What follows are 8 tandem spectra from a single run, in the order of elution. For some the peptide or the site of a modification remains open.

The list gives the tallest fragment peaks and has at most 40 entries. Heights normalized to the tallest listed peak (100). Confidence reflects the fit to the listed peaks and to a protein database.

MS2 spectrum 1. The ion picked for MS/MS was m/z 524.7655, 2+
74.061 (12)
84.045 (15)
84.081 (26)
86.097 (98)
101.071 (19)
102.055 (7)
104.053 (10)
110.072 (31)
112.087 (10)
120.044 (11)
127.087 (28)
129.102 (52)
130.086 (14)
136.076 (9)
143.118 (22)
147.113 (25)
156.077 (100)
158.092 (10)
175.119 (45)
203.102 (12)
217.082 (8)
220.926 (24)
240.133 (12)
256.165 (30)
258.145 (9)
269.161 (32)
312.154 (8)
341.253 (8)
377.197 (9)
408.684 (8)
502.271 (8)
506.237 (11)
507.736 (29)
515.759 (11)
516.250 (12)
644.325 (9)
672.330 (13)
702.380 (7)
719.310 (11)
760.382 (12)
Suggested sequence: RTVE[Carbamidomethyl]EMAR (doubtful, 25%)
Matched peaks: 175.119 [y1], 84.045 [Imm-E-H2O], 672.330 [b5], 74.061 [Imm-T], 516.250 [p-NH3++], 506.237 [y4], 515.759 [p-H2O++], 104.053 [Imm-M], 158.092 [y1-NH3], 112.087 [Imm-R-NH3], 377.197 [y3], 102.055 [Imm-E]

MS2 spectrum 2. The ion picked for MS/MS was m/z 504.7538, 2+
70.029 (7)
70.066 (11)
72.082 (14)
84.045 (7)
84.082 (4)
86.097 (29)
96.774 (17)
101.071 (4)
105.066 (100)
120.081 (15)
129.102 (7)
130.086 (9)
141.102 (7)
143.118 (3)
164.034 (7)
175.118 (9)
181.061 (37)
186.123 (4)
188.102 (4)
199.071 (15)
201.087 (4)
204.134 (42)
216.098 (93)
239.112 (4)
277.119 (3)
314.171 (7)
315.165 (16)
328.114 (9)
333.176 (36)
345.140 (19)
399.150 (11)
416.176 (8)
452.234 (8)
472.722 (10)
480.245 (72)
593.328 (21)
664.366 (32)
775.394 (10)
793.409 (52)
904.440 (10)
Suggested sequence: SQEAIFE[Carbamidomethyl]K (tentative, 55%); or SQEAIFEK[Carbamidomethyl] (doubtful, 20%)
The fragments leave the site open.
Matched peaks, taking the likeliest candidate: 216.098 [b2], 480.245 [y3], 793.409 [y6], 333.176 [y2], 664.366 [y5], 86.097 [Imm-L/I], 593.328 [y4], 345.140 [b3], 315.165 [y2-H2O], 120.081 [Imm-F], 199.071 [b2-NH3], 399.150 [b4-NH3], 904.440 [y7-NH3], 775.394 [y6-H2O], 328.114 [b3-NH3], 130.086 [y1-NH3], 416.176 [b4], 452.234 [y7-H2O++], 314.171 [int EAI], 84.045 [Imm-E-H2O], 129.102 [y1-H2O], 84.082 [Imm-K-NH3], 101.071 [Imm-Q], 201.087 [int EA], 188.102 [a2]

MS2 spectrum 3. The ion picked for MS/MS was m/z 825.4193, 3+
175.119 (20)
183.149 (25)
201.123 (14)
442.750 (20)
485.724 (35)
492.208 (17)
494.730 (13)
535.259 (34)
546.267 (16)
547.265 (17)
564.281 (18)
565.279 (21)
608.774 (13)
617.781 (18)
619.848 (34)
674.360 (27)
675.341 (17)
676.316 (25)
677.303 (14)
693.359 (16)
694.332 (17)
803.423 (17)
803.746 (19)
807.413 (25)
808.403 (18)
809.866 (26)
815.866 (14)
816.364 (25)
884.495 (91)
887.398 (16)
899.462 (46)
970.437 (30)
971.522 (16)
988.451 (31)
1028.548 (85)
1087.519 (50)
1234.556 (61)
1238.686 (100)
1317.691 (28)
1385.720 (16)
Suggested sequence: RLEEAGC[Carbamidomethyl]ATVM[Oxidation]PLGSPIGSGQGIR picked at isotope +2 (fairly confident, 90%)
Modified residues: carbamidomethylation on C7 and oxidation on M11
Matched peaks: 1238.686 [y13], 884.495 [y9], 1028.548 [y11], 1234.556 [b11], 1087.519 [b10], 485.724 [b9-H2O++], 535.259 [b10-H2O++], 619.848 [y13++], 988.451 [b9], 970.437 [b9-H2O], 674.360 [y7], 816.364 [b7], 442.750 [y9++], 175.119 [y1], 617.781 [b11++], 971.522 [y10], 1385.720 [y14], 887.398 [b8], 693.359 [y14++], 201.123 [int TV], 494.730 [b9++], 608.774 [b11-H2O++]

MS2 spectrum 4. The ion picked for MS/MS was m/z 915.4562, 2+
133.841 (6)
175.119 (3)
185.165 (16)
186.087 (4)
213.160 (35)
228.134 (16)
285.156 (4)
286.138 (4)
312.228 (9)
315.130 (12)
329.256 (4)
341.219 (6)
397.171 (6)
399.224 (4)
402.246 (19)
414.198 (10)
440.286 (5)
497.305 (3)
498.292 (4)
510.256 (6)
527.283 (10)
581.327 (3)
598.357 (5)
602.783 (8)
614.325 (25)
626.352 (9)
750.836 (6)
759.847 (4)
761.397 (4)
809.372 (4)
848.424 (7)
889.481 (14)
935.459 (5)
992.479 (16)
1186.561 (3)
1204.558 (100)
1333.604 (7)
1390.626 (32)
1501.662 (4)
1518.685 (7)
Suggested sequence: VLVQGEPDGSSFPS[Formyl]GGIR (fairly confident, 85%)
Modified residues: formylation on S14
Matched peaks: 1204.558 [y12], 213.160 [b2], 1390.626 [y14], 614.325 [y6], 402.246 [y4], 228.134 [int VQ], 185.165 [a2], 992.479 [y10], 315.130 [int QGE], 414.198 [int VQGE], 626.352 [b6], 312.228 [b3], 602.783 [y12++], 848.424 [y8], 1518.685 [y15], 1333.604 [y13], 750.836 [y15-H2O++], 341.219 [int LVQ], 598.357 [a6], 440.286 [b4], 935.459 [y9], 1501.662 [y15-NH3], 285.156 [int VQG], 186.087 [int QG], 761.397 [y7], 759.847 [y15++], 809.372 [y16++], 1186.561 [y12-H2O], 175.119 [y1], 497.305 [b5]

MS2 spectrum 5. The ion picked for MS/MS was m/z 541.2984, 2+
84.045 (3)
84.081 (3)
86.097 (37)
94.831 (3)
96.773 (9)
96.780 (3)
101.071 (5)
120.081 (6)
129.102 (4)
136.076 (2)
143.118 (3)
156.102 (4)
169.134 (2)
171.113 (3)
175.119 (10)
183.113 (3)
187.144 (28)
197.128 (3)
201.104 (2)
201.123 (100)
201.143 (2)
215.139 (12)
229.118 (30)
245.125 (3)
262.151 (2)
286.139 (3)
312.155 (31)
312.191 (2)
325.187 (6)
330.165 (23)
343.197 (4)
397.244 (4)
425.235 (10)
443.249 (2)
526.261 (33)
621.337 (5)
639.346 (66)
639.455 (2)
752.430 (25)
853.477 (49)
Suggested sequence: no confident match

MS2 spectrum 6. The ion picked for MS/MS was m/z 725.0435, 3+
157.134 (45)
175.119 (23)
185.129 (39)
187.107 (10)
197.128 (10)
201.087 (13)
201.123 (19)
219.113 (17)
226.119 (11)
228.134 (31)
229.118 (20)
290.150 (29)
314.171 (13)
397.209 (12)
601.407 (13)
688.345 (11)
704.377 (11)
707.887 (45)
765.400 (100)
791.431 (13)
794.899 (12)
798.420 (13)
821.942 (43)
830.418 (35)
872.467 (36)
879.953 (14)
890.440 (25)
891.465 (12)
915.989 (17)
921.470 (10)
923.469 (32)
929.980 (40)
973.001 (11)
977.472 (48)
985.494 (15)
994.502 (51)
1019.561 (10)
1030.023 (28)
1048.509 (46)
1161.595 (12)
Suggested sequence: LDVSVANVVAQAMKEWAT[Formyl]GR (doubtful, 30%)
Matched peaks: 830.418 [y15++], 923.469 [y17++], 175.119 [y1], 229.118 [b2], 201.123 [a2], 879.953 [y16++], 397.209 [b4-H2O], 794.899 [y14++], 688.345 [y12++], 973.001 [y18++]

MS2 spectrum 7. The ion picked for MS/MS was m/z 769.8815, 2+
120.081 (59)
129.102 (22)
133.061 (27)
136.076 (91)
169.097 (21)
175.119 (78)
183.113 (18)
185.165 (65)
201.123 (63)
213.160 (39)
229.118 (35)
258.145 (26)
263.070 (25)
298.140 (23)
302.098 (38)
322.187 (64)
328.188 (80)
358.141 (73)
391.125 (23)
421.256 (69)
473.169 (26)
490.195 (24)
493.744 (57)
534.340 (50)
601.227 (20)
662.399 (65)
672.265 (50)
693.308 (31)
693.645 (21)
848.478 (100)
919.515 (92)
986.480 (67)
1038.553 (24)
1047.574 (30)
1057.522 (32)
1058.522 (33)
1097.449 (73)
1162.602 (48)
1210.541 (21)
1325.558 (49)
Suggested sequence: EVM[Oxidation]DQAWQIVFR picked at isotope +1 (confident, 99%)
Modified residues: oxidation on M3
Matched peaks: 848.478 [y6], 919.515 [y7], 175.119 [y1], 358.141 [b3-H2O], 421.256 [y3], 662.399 [y5], 185.165 [int IV-CO], 322.187 [y2], 201.123 [a2], 120.081 [Imm-F], 534.340 [y4], 672.265 [b6-H2O], 1162.602 [y9], 213.160 [int IV], 229.118 [b2], 1047.574 [y8], 473.169 [b4-H2O], 263.070 [int M[Oxidation]D], 490.195 [int VM[Oxidation]DQ], 391.125 [int M[Oxidation]DQ], 601.227 [b5-H2O]

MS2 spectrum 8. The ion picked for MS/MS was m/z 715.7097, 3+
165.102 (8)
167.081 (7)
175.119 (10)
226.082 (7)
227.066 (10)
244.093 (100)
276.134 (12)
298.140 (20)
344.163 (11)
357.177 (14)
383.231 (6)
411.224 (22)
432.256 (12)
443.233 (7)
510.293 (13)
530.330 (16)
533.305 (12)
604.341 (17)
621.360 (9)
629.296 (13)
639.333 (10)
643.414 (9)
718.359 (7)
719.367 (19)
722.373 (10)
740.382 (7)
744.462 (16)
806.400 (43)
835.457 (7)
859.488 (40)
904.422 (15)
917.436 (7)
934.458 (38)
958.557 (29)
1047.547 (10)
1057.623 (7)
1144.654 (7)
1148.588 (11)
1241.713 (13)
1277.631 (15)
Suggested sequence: none found

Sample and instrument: Digestion protease: trypsin. Mass spectrometer Q Exactive, fragmentation HCD.